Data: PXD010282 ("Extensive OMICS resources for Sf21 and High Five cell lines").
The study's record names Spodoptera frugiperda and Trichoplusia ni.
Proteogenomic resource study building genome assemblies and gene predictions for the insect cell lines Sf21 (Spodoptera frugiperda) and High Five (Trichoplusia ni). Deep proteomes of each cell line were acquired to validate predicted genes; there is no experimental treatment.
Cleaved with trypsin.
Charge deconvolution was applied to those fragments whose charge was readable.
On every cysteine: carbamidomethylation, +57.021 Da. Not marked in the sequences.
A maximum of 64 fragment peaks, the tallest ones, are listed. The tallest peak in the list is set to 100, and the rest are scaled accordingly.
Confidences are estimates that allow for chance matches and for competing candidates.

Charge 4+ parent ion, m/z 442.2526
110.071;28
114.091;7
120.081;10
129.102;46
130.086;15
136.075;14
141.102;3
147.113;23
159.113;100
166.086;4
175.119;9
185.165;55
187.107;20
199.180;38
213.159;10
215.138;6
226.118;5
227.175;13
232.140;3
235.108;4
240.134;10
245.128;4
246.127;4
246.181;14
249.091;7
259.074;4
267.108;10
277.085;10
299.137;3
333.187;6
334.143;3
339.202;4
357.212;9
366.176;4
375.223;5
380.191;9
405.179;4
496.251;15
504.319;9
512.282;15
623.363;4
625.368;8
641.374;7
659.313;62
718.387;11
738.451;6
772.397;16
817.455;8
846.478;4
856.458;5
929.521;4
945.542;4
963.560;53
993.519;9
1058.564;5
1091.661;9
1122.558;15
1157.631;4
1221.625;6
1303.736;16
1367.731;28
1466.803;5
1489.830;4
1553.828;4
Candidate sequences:
- LVSVM(+15.99)EKPQLLHEVK, 0.99
Mods: oxidation on M5 | Formula: C79H136N20O23S | Theoretical neutral mass: 1764.9808 Da | Intensity explained: 46% | Protein's organism: Spodoptera frugiperda | Observed mass: 1764.981 Da | Stretches of unproven order: L1-V2, M5-E6, P8-Q9
What each peak is: y1 at 147.113, y2 at 246.181, y3 at 375.223, y4 at 512.282, y5 at 625.368, y6 at 738.451, y8 at 963.560, y9 at 1091.661, y11 at 1367.731, y12 at 1466.803, y13 at 1553.828, b2 at 213.159, y1-H2O at 129.102, y1-NH3 at 130.086, y3-H2O at 357.212, y8-H2O at 945.542, y11-CH4SO at 1303.736, y13-CH4SO at 1489.830, a2 at 185.165, SVM(+15.99) internal at 334.143, PQL internal at 339.202, HEV internal at 366.176, LHE internal at 380.191, M(+15.99)EK internal at 405.179, PQLLHE internal at 718.387, H immonium at 110.071